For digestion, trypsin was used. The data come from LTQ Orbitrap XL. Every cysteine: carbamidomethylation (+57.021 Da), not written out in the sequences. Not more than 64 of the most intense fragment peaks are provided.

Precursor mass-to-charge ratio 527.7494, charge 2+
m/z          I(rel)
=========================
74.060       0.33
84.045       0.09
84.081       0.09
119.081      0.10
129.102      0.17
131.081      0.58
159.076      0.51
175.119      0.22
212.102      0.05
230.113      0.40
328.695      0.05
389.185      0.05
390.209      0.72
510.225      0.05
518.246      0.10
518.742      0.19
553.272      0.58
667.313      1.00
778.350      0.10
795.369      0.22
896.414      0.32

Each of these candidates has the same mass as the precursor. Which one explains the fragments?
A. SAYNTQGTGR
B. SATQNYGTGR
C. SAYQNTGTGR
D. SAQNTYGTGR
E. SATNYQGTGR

(B)
The b and y ions that match come to 4 for A, 7 for B, 4 for C, 5 for D and 5 for E.

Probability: 0.99
Labelled peaks: 74.060 -> immonium T, 84.045 -> immonium Q-NH3, 131.081 -> a2, 159.076 -> b2, 175.119 -> y1, 212.102 -> internal TQ-H2O, 230.113 -> internal TQ, 389.185 -> y7-H2O++, 390.209 -> y4, 518.742 -> precursor-H2O++, 553.272 -> y5, 667.313 -> y6, 778.350 -> y7-NH3, 795.369 -> y7, 896.414 -> y8